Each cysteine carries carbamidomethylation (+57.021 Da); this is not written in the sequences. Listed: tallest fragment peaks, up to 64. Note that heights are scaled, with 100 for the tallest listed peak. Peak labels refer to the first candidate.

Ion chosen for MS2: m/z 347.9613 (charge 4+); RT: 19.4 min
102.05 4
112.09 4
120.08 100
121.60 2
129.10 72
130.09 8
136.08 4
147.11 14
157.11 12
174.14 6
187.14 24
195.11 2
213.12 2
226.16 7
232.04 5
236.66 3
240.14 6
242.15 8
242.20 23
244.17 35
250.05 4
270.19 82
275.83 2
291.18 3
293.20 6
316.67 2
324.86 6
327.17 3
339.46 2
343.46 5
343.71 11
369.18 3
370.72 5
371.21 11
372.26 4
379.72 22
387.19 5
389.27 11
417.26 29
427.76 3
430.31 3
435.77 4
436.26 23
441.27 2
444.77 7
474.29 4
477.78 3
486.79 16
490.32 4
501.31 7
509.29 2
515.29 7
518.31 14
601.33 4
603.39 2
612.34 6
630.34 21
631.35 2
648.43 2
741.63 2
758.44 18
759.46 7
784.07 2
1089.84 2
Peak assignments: 147.11 y1, 244.17 y2, 372.26 y3, 501.31 y4, 630.34 y5, 758.44 y6, 379.72 y6^2, 436.26 y7^2, 291.18 y7^3, 486.79 y8^2, 324.86 y8^3, 270.19 b2, 417.26 b3, 518.31 b4, 444.77 b7^2, 509.29 b8^2, 129.10 y1-H2O, 130.09 y1-NH3, 226.16 y2-H2O, 242.15 y4-H2O^2, 612.34 y5-H2O, 370.72 y6-H2O^2, 371.21 y6-NH3^2, 427.76 y7-NH3^2, 477.78 y8-H2O^2, 435.77 b7-H2O^2, 242.20 a2, 389.27 a3, 490.32 a4, 343.46 precursor-H2O^4, 343.71 precursor-NH3^4, 369.18 int KEE-H2O, 387.19 int KEE, 102.05 imm E, 112.09 imm R-NH3, 120.08 imm F
Best hit: RLFTLKEEKPK - 0.99
Elemental formula: C64H109N17O17
Intensity explained: 83%
Backbone bonds with an ion: 9 of 10
Organism: Homo sapiens
Order not fixed by the main ion series: R1-L2

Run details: The biological material was derived from Homo sapiens. enzyme=trypsin. Tandem mass spectra were obtained by HCD.